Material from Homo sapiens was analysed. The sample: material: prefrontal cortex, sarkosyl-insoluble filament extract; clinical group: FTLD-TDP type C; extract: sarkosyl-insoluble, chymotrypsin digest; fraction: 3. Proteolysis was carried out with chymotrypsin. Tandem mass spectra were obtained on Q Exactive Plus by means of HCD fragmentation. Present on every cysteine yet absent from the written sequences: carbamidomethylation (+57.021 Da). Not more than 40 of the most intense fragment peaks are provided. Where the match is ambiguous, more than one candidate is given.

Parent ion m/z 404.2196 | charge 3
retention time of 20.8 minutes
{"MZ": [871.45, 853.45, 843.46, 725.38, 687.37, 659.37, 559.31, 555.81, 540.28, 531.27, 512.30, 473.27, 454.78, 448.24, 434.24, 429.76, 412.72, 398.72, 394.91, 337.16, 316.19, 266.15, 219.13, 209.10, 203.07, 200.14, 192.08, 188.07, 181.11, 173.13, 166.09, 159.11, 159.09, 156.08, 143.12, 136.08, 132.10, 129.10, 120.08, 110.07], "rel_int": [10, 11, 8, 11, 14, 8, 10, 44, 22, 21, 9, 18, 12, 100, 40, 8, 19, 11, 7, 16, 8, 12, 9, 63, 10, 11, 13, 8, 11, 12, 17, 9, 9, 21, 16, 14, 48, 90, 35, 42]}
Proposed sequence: AHQHRPPAPSL
Chance of being right: 0.99
Modified residues: none; Chemical formula: C53H83N19O14; Theoretical neutral mass: 1209.6367 Da; Mass error: +0.2 ppm; Cleavages seen: 6 of 10; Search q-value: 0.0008; Source protein: Alpha-tubulin N-acetyltransferase 1 (ATAT1, Q5SQI0); Position in protein: 191-201; Neutral mass: 1209.637 Da; Order not fixed by the main ion series: A1-H2, H4-P7
Annotated peaks: imm. H (110.07), y1 (132.10), a2 (181.11), b2 (209.10), y2 (219.13), int. PPA (266.15), y3 (316.19), b3 (337.16), b7²⁺ (412.72), b8²⁺ (448.24), b10-H2O²⁺ (531.27), b10²⁺ (540.28)